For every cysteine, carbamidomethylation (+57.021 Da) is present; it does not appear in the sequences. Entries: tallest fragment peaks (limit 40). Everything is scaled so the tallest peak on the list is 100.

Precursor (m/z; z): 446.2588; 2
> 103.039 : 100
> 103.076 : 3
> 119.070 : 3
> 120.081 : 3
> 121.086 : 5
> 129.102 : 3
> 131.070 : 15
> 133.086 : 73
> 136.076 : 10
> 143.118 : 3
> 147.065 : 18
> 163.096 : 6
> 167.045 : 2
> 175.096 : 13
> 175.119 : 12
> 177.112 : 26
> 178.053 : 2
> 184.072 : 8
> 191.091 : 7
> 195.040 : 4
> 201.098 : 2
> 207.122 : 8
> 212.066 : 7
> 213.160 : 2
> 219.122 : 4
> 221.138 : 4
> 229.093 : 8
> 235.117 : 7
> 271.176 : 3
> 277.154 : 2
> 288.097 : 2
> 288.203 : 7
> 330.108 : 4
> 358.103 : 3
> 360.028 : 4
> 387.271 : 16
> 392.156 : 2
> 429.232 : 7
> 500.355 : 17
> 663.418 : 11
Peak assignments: immonium Y at 136.076, y1 at 175.119, a2 at 201.098, b2-NH3 at 212.066, b2 at 229.093, y2-NH3 at 271.176, y2 at 288.203, y3 at 387.271, b3 at 392.156, y4 at 500.355, y5 at 663.418
Top candidate: NNYLVIR
Match confidence: strong, 90%
Chemical formula: C40H66N12O11 | Monoisotopic mass: 890.4974 Da | Matched intensity: 22% | Bonds covered: 5 of 6 | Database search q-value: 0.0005 | Source protein: VWFA domain-containing protein (BOX15_Mlig022224g1, A0A267GJ37) | Position in protein: 2230-2236 | Protein's organism: Macrostomum lignano | Order not shown by the fragments: none

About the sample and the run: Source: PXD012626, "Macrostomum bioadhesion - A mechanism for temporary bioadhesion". Organism of origin: Macrostomum lignano. Footprint, tail tissue or PNA pull-down proteins reduced (DTT), alkylated (iodoacetamide), digested with trypsin, chymotrypsin, V8, LysC or LysN, ZipTip C18 cleanup; nano-HPLC C18 column coupled to Q Exactive. Sample details: strain: DV1; material: adhesive footprints. Digested with trypsin. Spectra were acquired by HCD fragmentation; the instrument was Q Exactive.